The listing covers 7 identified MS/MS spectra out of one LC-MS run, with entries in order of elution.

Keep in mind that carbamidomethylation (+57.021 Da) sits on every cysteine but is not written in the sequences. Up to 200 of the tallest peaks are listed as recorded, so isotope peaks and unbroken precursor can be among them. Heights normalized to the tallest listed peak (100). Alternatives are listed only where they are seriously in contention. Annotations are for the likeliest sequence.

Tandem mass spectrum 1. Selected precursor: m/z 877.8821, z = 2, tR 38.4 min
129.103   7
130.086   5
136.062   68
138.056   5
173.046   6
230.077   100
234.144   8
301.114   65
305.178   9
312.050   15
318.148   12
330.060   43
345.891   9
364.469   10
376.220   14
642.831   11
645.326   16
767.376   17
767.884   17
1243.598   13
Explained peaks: 234.144 (y2) | 305.178 (y3) | 376.220 (y4) | 230.077 (b2) | 301.114 (b3) | 129.103 (y1-H2O) | 130.086 (y1-NH3) | 645.326 (y7-H3PO4) | 1243.598 (y13-H3PO4)
Top hit: DNAIGDANQLS(+79.97)AEAASK
P(correct): 0.90
Molecular formula: C67H112N21O32P; Matched intensity: 53%; Observed mass: 1753.750 Da

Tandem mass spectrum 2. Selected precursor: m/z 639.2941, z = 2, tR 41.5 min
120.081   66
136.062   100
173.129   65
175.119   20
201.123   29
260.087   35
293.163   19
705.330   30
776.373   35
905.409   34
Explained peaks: 175.119 (y1) | 705.330 (y6) | 776.373 (y7) | 905.409 (y8) | 260.087 (b3)
Top hit: GDSLEACAELGR
P(correct): 0.90
Molecular formula: C50H84N16O21S; Matched intensity: 36%; Observed mass: 1276.574 Da

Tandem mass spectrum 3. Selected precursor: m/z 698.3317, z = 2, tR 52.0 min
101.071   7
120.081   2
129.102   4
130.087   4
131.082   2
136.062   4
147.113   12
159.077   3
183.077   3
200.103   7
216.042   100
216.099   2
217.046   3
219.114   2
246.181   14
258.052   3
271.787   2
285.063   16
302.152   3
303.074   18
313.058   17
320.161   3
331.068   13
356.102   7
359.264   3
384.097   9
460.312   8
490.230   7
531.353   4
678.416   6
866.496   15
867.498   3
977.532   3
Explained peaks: 147.113 (y1) | 246.181 (y2) | 359.264 (y3) | 460.312 (y4) | 531.353 (y5) | 678.416 (y6) | 866.496 (y8) | 331.068 (b2) | 129.102 (y1-H2O) | 130.087 (y1-NH3) | 977.532 (y9-NH3) | 313.058 (b2-H2O) | 384.097 (b3-H2O) | 216.042 (a1) | 303.074 (a2) | 131.082 (int SA-CO) | 159.077 (int SA) | 200.103 (int AQ) | 216.099 (int QS) | 219.114 (int FA) | 302.152 (int TFA-H2O) | 320.161 (int TFA) | 101.071 (immonium Q) | 120.081 (immonium F) | 217.046 (a1 isotope) | 867.498 (y8 isotope)
Top hit: Y(+79.97)SAQSTFATIVK
P(correct): 0.90
Other possibilities: YS(+79.97)AQSTFATIVK (prob. 0.05)
Molecular formula: C60H95N14O22P; Matched intensity: 86%; Observed mass: 1394.649 Da

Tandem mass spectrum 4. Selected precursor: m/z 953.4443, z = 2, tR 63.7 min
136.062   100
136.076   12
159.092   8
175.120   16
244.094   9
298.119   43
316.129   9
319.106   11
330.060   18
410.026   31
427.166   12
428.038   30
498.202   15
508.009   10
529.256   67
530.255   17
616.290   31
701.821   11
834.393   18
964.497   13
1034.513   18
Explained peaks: 175.120 (y1) | 529.256 (y4) | 616.290 (y5) | 834.393 (y7) | 1034.513 (y9) | 316.129 (b2) | 298.119 (b2-H2O) | 427.166 (b3-H2O) | 498.202 (b4-H2O) | 244.094 (int QD) | 159.092 (immonium W) | 530.255 (y4 isotope)
Top hit: EWEALQDTVFASPPCR
P(correct): 0.90
Molecular formula: C84H124N22O27S; Matched intensity: 53%; Observed mass: 1904.874 Da

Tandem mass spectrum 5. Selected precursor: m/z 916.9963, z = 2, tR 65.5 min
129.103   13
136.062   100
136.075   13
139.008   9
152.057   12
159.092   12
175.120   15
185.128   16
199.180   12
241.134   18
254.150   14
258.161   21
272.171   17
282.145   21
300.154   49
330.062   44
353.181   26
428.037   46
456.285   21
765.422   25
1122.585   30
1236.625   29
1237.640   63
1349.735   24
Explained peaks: 175.120 (y1) | 765.422 (y7) | 1122.585 (y11) | 1236.625 (y12) | 300.154 (b3) | 282.145 (b3-H2O) | 353.181 (b4-H2O)
Top hit: EGLALLNGTQASTAFALR
P(correct): 0.90
Molecular formula: C80H133N23O26; Matched intensity: 30%; Observed mass: 1831.978 Da

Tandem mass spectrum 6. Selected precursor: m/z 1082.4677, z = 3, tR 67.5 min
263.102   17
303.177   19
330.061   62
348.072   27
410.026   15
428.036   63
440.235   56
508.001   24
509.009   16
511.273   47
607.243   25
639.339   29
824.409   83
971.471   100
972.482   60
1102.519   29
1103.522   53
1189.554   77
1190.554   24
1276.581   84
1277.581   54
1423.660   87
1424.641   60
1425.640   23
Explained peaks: 303.177 (y2) | 440.235 (y3) | 511.273 (y4) | 824.409 (y7) | 971.471 (y8) | 1102.519 (y9) | 1189.554 (y10) | 1276.581 (y11) | 1423.660 (y12) | 607.243 (b5-NH3) | 263.102 (int DF) | 972.482 (y8 isotope) | 1190.554 (y10 isotope) | 1277.581 (y11 isotope)
Top hit: QTHEQSYSQQDFDDIFSSMFGQQAHQR
P(correct): 0.90
Molecular formula: C138H197N41O49S; Matched intensity: 67%; Observed mass: 3244.381 Da

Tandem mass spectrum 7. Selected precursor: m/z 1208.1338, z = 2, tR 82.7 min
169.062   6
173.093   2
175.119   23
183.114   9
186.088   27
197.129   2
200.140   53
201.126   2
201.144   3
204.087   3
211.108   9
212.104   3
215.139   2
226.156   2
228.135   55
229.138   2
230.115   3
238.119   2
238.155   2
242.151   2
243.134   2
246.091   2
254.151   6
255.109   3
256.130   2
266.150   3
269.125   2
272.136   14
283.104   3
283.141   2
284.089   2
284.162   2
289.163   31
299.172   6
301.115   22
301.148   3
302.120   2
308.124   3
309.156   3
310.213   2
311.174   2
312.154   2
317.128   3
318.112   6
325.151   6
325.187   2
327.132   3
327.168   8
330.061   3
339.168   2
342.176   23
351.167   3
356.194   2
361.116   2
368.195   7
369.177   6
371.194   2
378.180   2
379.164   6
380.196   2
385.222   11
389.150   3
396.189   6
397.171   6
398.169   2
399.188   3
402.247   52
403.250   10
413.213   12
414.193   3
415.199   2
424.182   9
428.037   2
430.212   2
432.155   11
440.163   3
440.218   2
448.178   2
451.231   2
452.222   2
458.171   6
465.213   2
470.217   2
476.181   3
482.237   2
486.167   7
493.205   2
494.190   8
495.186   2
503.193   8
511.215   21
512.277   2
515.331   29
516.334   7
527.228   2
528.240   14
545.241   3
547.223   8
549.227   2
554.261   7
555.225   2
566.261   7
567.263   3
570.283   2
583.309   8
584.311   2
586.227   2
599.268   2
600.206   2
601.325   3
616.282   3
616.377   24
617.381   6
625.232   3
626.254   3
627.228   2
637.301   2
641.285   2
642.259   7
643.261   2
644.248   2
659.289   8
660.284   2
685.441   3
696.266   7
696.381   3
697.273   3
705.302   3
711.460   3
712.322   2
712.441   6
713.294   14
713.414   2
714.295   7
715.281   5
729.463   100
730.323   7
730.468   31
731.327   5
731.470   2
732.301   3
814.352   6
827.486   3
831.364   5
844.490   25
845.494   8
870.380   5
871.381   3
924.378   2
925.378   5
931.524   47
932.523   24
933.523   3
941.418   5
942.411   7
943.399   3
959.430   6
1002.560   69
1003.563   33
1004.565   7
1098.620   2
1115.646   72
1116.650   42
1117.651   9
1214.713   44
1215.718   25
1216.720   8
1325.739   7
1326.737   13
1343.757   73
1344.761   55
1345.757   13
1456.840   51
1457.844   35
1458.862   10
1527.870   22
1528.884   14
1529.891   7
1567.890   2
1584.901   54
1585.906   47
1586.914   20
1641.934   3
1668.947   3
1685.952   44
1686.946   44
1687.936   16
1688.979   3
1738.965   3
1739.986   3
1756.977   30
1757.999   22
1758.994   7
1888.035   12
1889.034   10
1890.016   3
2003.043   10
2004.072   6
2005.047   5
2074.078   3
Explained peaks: 175.119 (y1) | 289.163 (y2) | 402.247 (y3) | 515.331 (y4) | 616.377 (y5) | 729.463 (y6) | 844.490 (y7) | 931.524 (y8) | 1002.560 (y9) | 1115.646 (y10) | 1214.713 (y11) | 1343.757 (y12) | 1456.840 (y13) | 1527.870 (y14) | 1584.901 (y15) | 1685.952 (y16) | 1756.977 (y17) | 1888.035 (y18) | 2003.043 (y19) | 2074.078 (y20) | 228.135 (b2) | 342.176 (b3) | 413.213 (b4) | 528.240 (b5) | 659.289 (b6) | 730.323 (b7) | 831.364 (b8) | 959.430 (b10) | 272.136 (y2-NH3) | 385.222 (y3-NH3) | 711.460 (y6-H2O) | 712.441 (y6-NH3) | 1098.620 (y10-NH3) | 1325.739 (y12-H2O) | 1326.737 (y12-NH3) | 1567.890 (y15-NH3) | 1738.965 (y17-H2O) | 211.108 (b2-NH3) | 325.151 (b3-NH3) | 396.189 (b4-NH3) | 511.215 (b5-NH3) | 642.259 (b6-NH3) | 713.294 (b7-NH3) | 814.352 (b8-NH3) | 870.380 (b9-H2O) | 941.418 (b10-H2O) | 942.411 (b10-NH3) | 200.140 (a2) | 173.093 (int AT) | 186.088 (int NA) | 197.129 (int LT-H2O) | 212.104 (int ATG-H2O) | 215.139 (int LT) | 230.115 (int ATG) | 242.151 (int GAI) | 243.134 (int IE) | 299.172 (int INA) | 301.115 (int NAD) | 301.148 (int ATGA) | 318.112 (int ADM) | 371.194 (int GAIE) | 389.150 (int ADMA) | 432.155 (int NADM) | 201.144 (a2 isotope) | 229.138 (b2 isotope) | 302.120 (int NAD isotope) | 403.250 (y3 isotope) | 516.334 (y4 isotope) | 617.381 (y5 isotope) | 643.261 (b6-NH3 isotope) | 714.295 (b7-NH3 isotope) | 730.468 (y6 isotope) | 731.327 (b7 isotope) | 731.470 (y6 2nd isotope) | 845.494 (y7 isotope) | 871.381 (b9-H2O isotope) | 932.523 (y8 isotope) | 933.523 (y8 2nd isotope) | 1003.563 (y9 isotope) | 1004.565 (y9 2nd isotope) | 1116.650 (y10 isotope) | 1117.651 (y10 2nd isotope) | 1215.718 (y11 isotope) | 1216.720 (y11 2nd isotope) | 1344.761 (y12 isotope) | 1345.757 (y12 2nd isotope) | 1457.844 (y13 isotope) | 1528.884 (y14 isotope) | 1529.891 (y14 2nd isotope) | 1585.906 (y15 isotope) | 1586.914 (y15 2nd isotope) | 1686.946 (y16 isotope) | 1687.936 (y16 2nd isotope) | 1889.034 (y18 isotope)
Top hit: NINADMATGAIEVLASDLTIINR
P(correct): 0.99
Molecular formula: C102H175N29O36S; Matched intensity: 82%; Observed mass: 2414.253 Da

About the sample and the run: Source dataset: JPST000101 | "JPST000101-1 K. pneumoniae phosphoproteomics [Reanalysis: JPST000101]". Organism of origin: Klebsiella pneumoniae. Conditions of this sample: extract: phosphopeptide enrichment. Enzymatic digestion was performed using trypsin. Mass spectrometer used: TripleTOF 5600.